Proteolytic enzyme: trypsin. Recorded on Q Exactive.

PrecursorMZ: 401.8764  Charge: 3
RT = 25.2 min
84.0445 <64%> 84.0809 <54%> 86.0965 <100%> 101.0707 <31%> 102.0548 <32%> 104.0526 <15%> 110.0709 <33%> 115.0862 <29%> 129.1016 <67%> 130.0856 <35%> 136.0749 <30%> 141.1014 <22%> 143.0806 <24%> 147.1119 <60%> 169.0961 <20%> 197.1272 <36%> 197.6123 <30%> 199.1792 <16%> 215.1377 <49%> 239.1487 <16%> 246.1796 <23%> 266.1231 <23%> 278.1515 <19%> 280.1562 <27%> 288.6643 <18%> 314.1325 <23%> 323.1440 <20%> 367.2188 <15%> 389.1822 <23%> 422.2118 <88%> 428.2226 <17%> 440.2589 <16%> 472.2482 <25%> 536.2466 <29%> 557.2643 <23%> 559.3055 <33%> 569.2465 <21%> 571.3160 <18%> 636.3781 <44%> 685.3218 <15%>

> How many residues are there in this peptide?
Peptide length = 10 residues.

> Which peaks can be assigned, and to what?
84.0445 [Imm-E-H2O] | 84.0809 [Imm-K-NH3] | 86.0965 [Imm-L/I] | 101.0707 [Imm-Q] | 102.0548 [Imm-E] | 104.0526 [Imm-M] | 129.1016 [y1-H2O] | 130.0856 [y1-NH3] | 147.1119 [y1] | 239.1487 [b2-NH3] | 278.1515 [y2] | 389.1822 [y3-NH3] | 428.2226 [b4] | 557.2643 [b5] | 685.3218 [b6]

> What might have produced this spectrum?
VRDGEQIQMK
Reliability: confident

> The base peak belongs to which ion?
Identity of m/z 86.0965: Imm-L/I - the immonium ion of leucine or isoleucine.